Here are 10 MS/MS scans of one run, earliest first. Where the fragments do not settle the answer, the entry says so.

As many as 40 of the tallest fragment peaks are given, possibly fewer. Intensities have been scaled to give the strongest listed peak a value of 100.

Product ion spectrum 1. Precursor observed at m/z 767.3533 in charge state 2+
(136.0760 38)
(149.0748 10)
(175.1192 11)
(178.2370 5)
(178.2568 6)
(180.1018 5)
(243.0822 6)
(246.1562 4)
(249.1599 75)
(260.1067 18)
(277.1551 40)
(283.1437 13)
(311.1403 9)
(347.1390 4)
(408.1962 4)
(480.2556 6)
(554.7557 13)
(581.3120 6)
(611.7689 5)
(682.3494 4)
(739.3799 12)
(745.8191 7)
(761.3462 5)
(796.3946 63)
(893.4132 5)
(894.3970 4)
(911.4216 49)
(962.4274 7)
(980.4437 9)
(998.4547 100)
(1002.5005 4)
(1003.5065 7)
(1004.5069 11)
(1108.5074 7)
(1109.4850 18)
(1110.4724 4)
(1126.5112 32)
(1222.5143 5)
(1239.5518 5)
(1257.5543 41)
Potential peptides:
  YIMQSN[+0.9840]GGTTSFAR, firm
Precursor neutral mass: 1532.692 Da
Residues the ladder does not order: Y1-I2, S11-F12
Ions assigned: 175.1192 [y1]; 246.1562 [y2]; 480.2556 [y4]; 682.3494 [y6]; 739.3799 [y7]; 796.3946 [y8]; 911.4216 [y9]; 998.4547 [y10]; 1126.5112 [y11]; 1257.5543 [y12]; 277.1551 [b2]; 408.1962 [b3]; 893.4132 [y9-H2O]; 894.3970 [y9-NH3]; 980.4437 [y10-H2O]; 1108.5074 [y11-H2O]; 1109.4850 [y11-NH3]; 554.7557 [y11-H2O++]; 1239.5518 [y12-H2O]; 249.1599 [a2]; 260.1067 [int MQ]; 347.1390 [int MQS]; 136.0760 [imm. Y]

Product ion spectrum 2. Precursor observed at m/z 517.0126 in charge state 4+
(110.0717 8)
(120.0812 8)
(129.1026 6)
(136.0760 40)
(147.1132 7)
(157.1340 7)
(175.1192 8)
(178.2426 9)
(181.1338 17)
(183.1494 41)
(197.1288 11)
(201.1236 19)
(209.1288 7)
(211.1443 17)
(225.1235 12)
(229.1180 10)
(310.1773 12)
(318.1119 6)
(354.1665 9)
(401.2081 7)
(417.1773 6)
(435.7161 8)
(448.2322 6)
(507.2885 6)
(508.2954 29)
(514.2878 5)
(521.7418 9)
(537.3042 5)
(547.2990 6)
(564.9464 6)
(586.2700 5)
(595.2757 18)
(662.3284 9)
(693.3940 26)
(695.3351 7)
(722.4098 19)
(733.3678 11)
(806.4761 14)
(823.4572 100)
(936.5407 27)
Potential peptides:
  ALST[-18.0106]HALSIFGDHADVMAAR, speculative
  ALS[-18.0106]THALSIFGDHADVMAAR, speculative
Precursor neutral mass: 2064.021 Da
Ions assigned (best match): 175.1192 [y1]; 448.2322 [y4]; 547.2990 [y5]; 662.3284 [y6]; 733.3678 [y7]; 435.7161 [y8++]; 521.7418 [y10++]; 595.2757 [y11++]; 695.3351 [y13++]; 586.2700 [y11-H2O++]; 157.1340 [a2]; 110.0717 [imm. H]; 120.0812 [imm. F]

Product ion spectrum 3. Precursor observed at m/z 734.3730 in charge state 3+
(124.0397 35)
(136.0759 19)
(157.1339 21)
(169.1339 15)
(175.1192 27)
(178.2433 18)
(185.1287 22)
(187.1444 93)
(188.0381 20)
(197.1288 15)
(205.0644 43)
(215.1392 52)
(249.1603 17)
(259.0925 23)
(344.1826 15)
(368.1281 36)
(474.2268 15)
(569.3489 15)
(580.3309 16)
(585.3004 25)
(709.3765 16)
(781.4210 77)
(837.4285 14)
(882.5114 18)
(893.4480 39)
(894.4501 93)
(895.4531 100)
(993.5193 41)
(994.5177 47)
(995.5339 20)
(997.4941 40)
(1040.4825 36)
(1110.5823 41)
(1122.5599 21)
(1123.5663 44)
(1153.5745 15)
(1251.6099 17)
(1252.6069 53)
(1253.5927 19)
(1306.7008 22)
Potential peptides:
  GM[+15.9949]YILGENPVLTDPDVSHVK picked at isotope +1, good
Precursor neutral mass: 2200.097 Da (M+1 peak)
Residues the ladder does not order: G1-M2, I4-N8, P9-V10, T12-D13, P14-K20
Ions assigned: 781.4210 [y7]; 997.4941 [y9]; 1110.5823 [y10]; 1306.7008 [y12]; 205.0644 [b2]; 368.1281 [b3]; 136.0759 [imm. Y]

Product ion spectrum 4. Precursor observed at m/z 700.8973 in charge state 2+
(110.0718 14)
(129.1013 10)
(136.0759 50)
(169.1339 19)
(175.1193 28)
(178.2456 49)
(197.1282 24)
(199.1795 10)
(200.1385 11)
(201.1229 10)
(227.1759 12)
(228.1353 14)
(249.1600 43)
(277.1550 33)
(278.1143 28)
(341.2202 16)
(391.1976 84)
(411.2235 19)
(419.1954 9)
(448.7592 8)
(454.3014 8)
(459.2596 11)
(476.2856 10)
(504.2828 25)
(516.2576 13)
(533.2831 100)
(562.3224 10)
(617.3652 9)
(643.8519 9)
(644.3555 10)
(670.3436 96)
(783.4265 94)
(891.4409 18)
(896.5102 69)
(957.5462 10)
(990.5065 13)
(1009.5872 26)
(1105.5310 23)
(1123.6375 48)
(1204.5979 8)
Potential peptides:
  IYNLLLHPNFR picked at isotope +1, firm
Precursor neutral mass: 1399.780 Da (M+1 peak)
Residues the ladder does not order: P8-F10
Ions assigned: 175.1193 [y1]; 533.2831 [y4]; 670.3436 [y5]; 783.4265 [y6]; 896.5102 [y7]; 448.7592 [y7++]; 1009.5872 [y8]; 1123.6375 [y9]; 562.3224 [y9++]; 643.8519 [y10++]; 277.1550 [b2]; 391.1976 [b3]; 504.2828 [b4]; 617.3652 [b5]; 516.2576 [y4-NH3]; 249.1600 [a2]; 476.2856 [a4]; 199.1795 [int LL-CO]; 200.1385 [int NL-CO]; 227.1759 [int LL]; 228.1353 [int NL]; 278.1143 [int YN]; 341.2202 [int NLL]; 454.3014 [int NLLL]; 110.0718 [imm. H]; 136.0759 [imm. Y]; 644.3555 [y10++ isotope]

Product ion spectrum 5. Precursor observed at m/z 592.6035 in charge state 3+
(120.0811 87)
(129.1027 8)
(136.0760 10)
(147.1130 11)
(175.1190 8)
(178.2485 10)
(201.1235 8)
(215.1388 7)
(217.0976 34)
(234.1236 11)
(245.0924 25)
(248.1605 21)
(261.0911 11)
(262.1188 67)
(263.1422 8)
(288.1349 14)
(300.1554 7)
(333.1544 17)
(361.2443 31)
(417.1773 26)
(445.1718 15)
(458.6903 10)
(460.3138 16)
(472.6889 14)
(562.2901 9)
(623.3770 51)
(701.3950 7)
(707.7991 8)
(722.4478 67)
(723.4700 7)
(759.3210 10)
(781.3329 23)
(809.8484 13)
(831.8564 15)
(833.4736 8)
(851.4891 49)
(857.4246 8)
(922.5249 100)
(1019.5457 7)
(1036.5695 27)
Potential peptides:
  LTFGETQEMAVEQVR with a calcium ion in place of two protons (+37.947 Da); the site is not settled, tentative
Precursor neutral mass: 1774.789 Da
Ions assigned: 175.1190 [y1]; 701.3950 [y6]; 707.7991 [y12++]; 781.3329 [y13++]; 831.8564 [y14++]; 215.1388 [b2]; 120.0811 [imm. F]

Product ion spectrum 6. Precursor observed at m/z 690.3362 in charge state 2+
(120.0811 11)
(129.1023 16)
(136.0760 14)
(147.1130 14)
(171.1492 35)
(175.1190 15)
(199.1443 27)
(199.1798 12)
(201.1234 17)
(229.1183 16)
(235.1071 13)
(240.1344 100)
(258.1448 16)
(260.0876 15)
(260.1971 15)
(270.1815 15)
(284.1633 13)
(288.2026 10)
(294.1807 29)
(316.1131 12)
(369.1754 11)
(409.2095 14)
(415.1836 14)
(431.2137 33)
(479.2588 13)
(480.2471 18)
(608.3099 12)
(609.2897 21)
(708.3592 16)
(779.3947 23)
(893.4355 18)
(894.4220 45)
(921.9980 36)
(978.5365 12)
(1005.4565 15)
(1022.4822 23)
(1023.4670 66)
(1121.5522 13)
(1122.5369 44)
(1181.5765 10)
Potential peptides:
  GTVVEDAVEAN[+0.9840]FK, firm
Precursor neutral mass: 1378.658 Da
Residues the ladder does not order: G1-V3
Ions assigned: 147.1130 [y1]; 294.1807 [y2]; 409.2095 [y3]; 480.2471 [y4]; 609.2897 [y5]; 708.3592 [y6]; 779.3947 [y7]; 894.4220 [y8]; 1023.4670 [y9]; 1122.5369 [y10]; 258.1448 [b3]; 129.1023 [y1-H2O]; 1005.4565 [y9-H2O]; 240.1344 [b3-H2O]; 171.1492 [int VV-CO]; 199.1443 [int VV]; 201.1234 [int TV]; 229.1183 [int VE]; 316.1131 [int EDA]; 415.1836 [int VEDA]; 120.0811 [imm. F]

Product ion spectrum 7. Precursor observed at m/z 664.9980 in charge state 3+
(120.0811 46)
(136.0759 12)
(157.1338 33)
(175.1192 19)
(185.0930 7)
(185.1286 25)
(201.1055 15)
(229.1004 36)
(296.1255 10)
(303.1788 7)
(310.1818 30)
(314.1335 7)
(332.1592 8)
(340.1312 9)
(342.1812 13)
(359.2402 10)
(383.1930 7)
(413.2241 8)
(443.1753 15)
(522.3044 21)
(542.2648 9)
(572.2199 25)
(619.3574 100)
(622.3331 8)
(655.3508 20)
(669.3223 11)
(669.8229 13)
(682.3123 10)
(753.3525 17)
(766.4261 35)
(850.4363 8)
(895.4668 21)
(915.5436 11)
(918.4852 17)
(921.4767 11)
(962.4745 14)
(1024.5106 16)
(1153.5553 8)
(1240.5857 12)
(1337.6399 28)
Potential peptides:
  ALEPMIPSEEEFPYAIR picked at isotope +1, firm
Precursor neutral mass: 1991.972 Da (M+1 peak)
Residues the ladder does not order: A1-L2, E3-M5, A15-I16
Ions assigned: 175.1192 [y1]; 359.2402 [y3]; 522.3044 [y4]; 619.3574 [y5]; 310.1818 [y5++]; 766.4261 [y6]; 895.4668 [y7]; 1024.5106 [y8]; 1153.5553 [y9]; 1240.5857 [y10]; 1337.6399 [y11]; 669.3223 [y11++]; 185.1286 [b2]; 542.2648 [b5]; 655.3508 [b6]; 157.1338 [a2]; 185.0930 [int PS]; 201.1055 [int PM-CO]; 229.1004 [int PM]; 296.1255 [int PSE-H2O]; 314.1335 [int PSE]; 332.1592 [int PYA]; 443.1753 [int PSEE]; 572.2199 [int PSEEE]; 120.0811 [imm. F]; 136.0759 [imm. Y]; 669.8229 [y11++ isotope]

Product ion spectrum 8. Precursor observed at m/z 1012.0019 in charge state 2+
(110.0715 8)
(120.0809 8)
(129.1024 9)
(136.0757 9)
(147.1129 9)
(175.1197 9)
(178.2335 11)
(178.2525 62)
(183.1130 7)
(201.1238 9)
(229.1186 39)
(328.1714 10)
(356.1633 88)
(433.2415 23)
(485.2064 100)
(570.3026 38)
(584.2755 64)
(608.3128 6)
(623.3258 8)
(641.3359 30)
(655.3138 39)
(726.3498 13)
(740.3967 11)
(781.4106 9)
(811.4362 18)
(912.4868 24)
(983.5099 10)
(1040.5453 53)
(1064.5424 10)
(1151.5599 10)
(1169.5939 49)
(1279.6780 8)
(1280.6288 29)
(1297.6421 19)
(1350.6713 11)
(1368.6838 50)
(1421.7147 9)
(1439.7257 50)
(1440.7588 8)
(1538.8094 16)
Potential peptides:
  C[+39.9949]LVEVAAQEGATAVAHGATGK, fair
Precursor neutral mass: 2021.989 Da
Ions assigned: 147.1129 [y1]; 433.2415 [y5]; 570.3026 [y6]; 641.3359 [y7]; 740.3967 [y8]; 811.4362 [y9]; 912.4868 [y10]; 983.5099 [y11]; 1040.5453 [y12]; 1169.5939 [y13]; 1297.6421 [y14]; 1368.6838 [y15]; 1439.7257 [y16]; 1538.8094 [y17]; 356.1633 [b3]; 485.2064 [b4]; 584.2755 [b5]; 655.3138 [b6]; 726.3498 [b7]; 129.1024 [y1-H2O]; 623.3258 [y7-H2O]; 1280.6288 [y14-NH3]; 1350.6713 [y15-H2O]; 1421.7147 [y16-H2O]; 328.1714 [a3]; 201.1238 [int VE-CO]; 229.1186 [int VE]; 110.0715 [imm. H]

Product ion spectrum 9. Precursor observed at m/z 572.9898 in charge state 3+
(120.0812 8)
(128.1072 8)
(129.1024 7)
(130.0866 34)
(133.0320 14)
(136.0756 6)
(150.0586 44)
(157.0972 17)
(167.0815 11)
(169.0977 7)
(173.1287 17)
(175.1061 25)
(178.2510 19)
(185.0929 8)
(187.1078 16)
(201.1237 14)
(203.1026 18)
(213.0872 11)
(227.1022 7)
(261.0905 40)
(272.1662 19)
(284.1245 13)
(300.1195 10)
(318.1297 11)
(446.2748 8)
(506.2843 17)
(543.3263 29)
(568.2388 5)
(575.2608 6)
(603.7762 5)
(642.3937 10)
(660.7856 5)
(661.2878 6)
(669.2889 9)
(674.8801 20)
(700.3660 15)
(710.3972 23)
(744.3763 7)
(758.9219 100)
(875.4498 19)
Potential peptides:
  VTPATLEIIDVPGLTR with a sodium ion in place of a proton (+21.982 Da) (unlocalised), tentative
Precursor neutral mass: 1715.948 Da
Ions assigned: 446.2748 [y4]; 543.3263 [y5]; 272.1662 [y5++]; 642.3937 [y6]; 674.8801 [y12++]; 710.3972 [y13++]; 758.9219 [y14++]; 506.2843 [y14+++]; 201.1237 [b2]; 173.1287 [a2]

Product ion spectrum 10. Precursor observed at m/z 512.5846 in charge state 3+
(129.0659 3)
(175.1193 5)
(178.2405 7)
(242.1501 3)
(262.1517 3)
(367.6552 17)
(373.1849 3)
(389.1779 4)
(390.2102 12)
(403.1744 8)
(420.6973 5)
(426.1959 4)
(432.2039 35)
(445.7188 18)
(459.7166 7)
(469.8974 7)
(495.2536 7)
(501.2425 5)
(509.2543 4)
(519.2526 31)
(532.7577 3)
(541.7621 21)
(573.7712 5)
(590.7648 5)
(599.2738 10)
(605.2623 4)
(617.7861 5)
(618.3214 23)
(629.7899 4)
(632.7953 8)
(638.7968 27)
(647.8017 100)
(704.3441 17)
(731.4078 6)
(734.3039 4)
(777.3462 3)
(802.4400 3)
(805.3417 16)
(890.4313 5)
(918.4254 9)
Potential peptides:
  GALPDLEALVEQSR with a calcium ion in place of two protons (+37.947 Da); the site is not settled, good
Precursor neutral mass: 1534.732 Da
Ions assigned: 175.1193 [y1]; 262.1517 [y2]; 390.2102 [y3]; 519.2526 [y4]; 618.3214 [y5]; 731.4078 [y6]; 802.4400 [y7]; 599.2738 [y10++]; 647.8017 [y11++]; 432.2039 [y11+++]; 704.3441 [y12++]; 469.8974 [y12+++]; 129.0659 [b2]; 242.1501 [b3]; 605.2623 [b6]; 734.3039 [b7]; 805.3417 [b8]; 918.4254 [b9]; 373.1849 [y3-NH3]; 501.2425 [y4-H2O]; 590.7648 [y10-NH3++]; 638.7968 [y11-H2O++]; 777.3462 [a8]; 890.4313 [a9]

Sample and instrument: Source species: Moorella thermoacetica ATCC 39073. The proteins were cleaved with trypsin. Instrument: Orbitrap Fusion Lumos; fragmentation: HCD.